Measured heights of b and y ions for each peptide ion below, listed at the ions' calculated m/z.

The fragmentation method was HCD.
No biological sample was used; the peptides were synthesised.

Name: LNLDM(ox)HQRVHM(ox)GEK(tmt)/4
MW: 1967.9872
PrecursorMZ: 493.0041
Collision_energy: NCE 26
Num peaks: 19
228.13 22 b2
341.22 1 b3
355.19 6 y4 2+
376.28 5 y1
423.72 3 y5 2+
456.25 3 b4
473.25 7 y6 2+
505.26 11 y10 3+
505.32 1 y2
531.91 2 b13 3+
543.60 30 y11 3+
551.31 2 y7 2+
562.34 6 y3
581.29 93 y12 3+
615.33 4 y8 2+
619.31 100 y13 3+
630.82 3 b10 2+
683.86 2 y9 2+
709.38 2 y4

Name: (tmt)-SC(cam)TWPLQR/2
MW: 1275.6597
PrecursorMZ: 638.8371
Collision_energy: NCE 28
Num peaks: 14
175.12 84 y1
303.18 9 y2
317.20 20 b1
416.26 3 y3
477.23 22 b2
513.31 38 y4
578.28 73 b3
699.39 16 y5
764.36 100 b4
800.44 14 y6
861.41 5 b5
960.47 18 y7
974.50 29 b6
1102.56 21 b7

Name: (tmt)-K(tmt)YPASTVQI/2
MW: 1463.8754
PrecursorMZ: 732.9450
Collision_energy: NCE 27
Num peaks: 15
260.16 13 y2
359.23 2 y3
459.79 5 b4 2+
503.31 5 b5 2+
553.83 24 b6 2+
587.43 5 b1
603.37 60 b7 2+
667.40 100 b8 2+
715.40 4 y7
750.49 7 b2
878.46 2 y8
918.58 2 b4
1005.61 2 b5
1106.66 4 b6
1205.73 10 b7

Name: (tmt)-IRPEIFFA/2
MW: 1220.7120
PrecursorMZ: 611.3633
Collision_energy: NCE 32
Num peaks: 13
237.12 45 y2
343.25 6 b1
363.23 35 b4 2+
384.19 4 y3
419.77 23 b5 2+
493.31 87 b6 2+
499.36 7 b2
566.84 100 b7 2+
723.37 2 y6
725.45 11 b4
838.53 12 b5
879.47 3 y7
985.60 27 b6

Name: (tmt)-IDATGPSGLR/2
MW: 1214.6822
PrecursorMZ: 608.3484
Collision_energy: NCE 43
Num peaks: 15
175.12 100 y1
288.20 6 y2
343.25 32 b1
345.22 11 y3
432.26 3 y4
458.28 97 b2
529.32 43 b3
586.33 29 y6
630.37 33 b4
687.38 68 y7
758.42 80 y8
784.44 2 b6
871.47 8 b7
873.44 22 y9
928.49 13 b8

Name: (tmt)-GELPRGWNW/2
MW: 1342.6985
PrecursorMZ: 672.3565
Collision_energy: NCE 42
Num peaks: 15
205.10 7 y1
287.19 13 b1
319.14 7 y2
391.74 14 b5 2+
416.23 87 b2
420.25 6 b6 2+
513.29 5 b7 2+
529.32 100 b3
570.31 7 b8 2+
626.37 7 b4
718.34 2 y5
782.47 2 b5
815.39 20 y6
928.48 23 y7
1057.52 3 y8